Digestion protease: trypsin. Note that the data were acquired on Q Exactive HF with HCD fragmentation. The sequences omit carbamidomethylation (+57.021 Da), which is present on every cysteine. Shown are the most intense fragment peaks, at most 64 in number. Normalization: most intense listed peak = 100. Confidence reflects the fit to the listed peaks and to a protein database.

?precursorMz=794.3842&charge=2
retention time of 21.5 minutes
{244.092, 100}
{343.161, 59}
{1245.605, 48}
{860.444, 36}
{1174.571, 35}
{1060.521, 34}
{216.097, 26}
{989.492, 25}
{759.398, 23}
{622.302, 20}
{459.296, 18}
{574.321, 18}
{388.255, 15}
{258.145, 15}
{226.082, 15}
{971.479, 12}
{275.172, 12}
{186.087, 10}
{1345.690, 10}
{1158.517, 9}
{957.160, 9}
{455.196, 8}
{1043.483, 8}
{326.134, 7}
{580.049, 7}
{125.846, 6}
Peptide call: NEVANAETGQDALQK 99%
Mass error: +0.1 ppm | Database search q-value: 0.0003 | Order not shown by the fragments: N1-E2, G9-Q10, Q14-K15
What each peak is: 186.087: internal AN | 216.097: a2 | 226.082: b2-H2O | 244.092: b2 | 258.145: y2-NH3 | 275.172: y2 | 326.134: b3-NH3 | 343.161: b3 | 388.255: y3 | 459.296: y4 | 574.321: y5 | 759.398: y7 | 860.444: y8 | 971.479: y9-H2O | 989.492: y9 | 1060.521: y10 | 1174.571: y11 | 1245.605: y12